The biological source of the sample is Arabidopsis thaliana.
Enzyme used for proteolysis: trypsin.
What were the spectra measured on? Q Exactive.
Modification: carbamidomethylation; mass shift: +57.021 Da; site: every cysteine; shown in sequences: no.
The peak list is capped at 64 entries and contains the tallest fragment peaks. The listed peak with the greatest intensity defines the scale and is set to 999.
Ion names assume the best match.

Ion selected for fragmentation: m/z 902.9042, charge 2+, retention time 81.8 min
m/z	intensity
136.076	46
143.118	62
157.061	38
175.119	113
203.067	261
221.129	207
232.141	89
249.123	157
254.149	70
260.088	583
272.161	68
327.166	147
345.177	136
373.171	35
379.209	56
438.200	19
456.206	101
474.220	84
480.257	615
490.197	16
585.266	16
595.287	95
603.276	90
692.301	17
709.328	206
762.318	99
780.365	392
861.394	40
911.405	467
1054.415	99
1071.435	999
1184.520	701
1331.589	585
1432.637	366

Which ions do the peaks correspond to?
175.12 is y1; 232.14 is y2; 379.21 is y3; 480.26 is y4; 595.29 is y5; 709.33 is y6; 780.37 is y7; 911.41 is y8; 456.21 is y8^2; 1071.44 is y9; 1184.52 is y10; 1331.59 is y11; 1432.64 is y12; 203.07 is b2; 260.09 is b3; 373.17 is b4; 474.22 is b5; 692.30 is y6-NH3; 1054.42 is y9-NH3; 603.28 is b6-H2O; 345.18 is a4; 221.13 is internal TF-CO; 249.12 is internal TF; 254.15 is internal GLT-H2O; 272.16 is internal GLT

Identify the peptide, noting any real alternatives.
SDGLTFLCMANDTFGR
Chance of being right: 0.99

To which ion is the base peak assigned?
The ion at m/z 1071.435 is y9, corresponding to the last 9 residues (CMANDTFGR), charge 1+.

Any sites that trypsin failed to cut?
No site was missed.

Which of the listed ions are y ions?
y1, y2, y3, y4, y5, y6, y7, y8, y9, y10, y11 and y12.